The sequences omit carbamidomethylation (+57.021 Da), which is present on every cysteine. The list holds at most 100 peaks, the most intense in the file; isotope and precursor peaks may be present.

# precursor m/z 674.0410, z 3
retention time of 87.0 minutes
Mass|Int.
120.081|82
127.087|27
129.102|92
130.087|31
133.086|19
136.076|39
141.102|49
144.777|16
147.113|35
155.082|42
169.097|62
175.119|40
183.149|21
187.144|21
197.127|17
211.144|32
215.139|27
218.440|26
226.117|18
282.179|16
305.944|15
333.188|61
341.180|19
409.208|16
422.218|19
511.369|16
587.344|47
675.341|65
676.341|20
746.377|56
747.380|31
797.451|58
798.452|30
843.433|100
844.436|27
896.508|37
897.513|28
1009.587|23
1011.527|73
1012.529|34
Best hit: KEIPLSEVLPAPAGGIDTGR
Match confidence: 90%
Also possible: nothing close
Calculated monoisotopic mass: 2019.1001 Da | Error: +0.6 ppm | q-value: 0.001 | Protein match: Homoserine kinase (THR1, A0A229W4N9) | Location: 173-192 | Organism: Aspergillus fumigatus | Measured neutral mass: 2019.101 Da | Stretches of unproven order: K1-E7, P10-A11, A13-D17, T18-G19
Fragment matches: y1 (175.119), y3 (333.188), y8 (746.377), y9 (843.433), y9++ (422.218), y11 (1011.527), b7 (797.451), b8 (896.508), b9 (1009.587), b5-H2O++ (282.179), internal-PAG (226.117), y8 isotope (747.380), b7 isotope (798.452), y9 isotope (844.436), b8 isotope (897.513), y11 isotope (1012.529)

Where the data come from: This one is from Aspergillus fumigatus CEA10. Conditions of this sample: strain: CEA10; extract: SDS buffer extract. Protein cleavage by trypsin. The measurements were made on Q Exactive HF.